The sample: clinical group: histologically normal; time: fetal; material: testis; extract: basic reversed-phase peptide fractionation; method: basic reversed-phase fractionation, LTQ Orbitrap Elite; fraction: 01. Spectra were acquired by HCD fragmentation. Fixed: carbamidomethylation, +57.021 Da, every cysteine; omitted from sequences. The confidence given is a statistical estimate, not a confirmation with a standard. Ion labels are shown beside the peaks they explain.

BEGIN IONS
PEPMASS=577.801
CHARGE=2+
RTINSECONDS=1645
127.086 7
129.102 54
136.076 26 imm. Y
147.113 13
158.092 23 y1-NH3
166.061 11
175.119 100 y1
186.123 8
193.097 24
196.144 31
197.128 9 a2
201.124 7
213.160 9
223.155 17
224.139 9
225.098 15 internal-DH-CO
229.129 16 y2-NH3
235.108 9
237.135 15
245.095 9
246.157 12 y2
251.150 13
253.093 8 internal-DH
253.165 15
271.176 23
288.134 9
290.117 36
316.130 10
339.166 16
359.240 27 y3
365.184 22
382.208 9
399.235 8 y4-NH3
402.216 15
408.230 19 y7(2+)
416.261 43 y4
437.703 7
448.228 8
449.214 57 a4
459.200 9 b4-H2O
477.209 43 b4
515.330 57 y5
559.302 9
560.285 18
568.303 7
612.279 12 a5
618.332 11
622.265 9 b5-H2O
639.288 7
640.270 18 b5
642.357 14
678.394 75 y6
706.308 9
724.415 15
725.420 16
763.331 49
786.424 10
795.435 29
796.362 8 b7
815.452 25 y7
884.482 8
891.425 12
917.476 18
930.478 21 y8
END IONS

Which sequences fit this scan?
(pyro)-QIDHYVGIAR
Estimated probability: 0.99
Not ruled out: -

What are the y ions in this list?
y1, y2, y3, y4, y5, y6, y7 and y8.

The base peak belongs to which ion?
The ion y1 accounts for m/z 175.119: the last residue (R), charge 1+.

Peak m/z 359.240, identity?
Identity of m/z 359.240: y3 - the last 3 residues (IAR), charge 1+.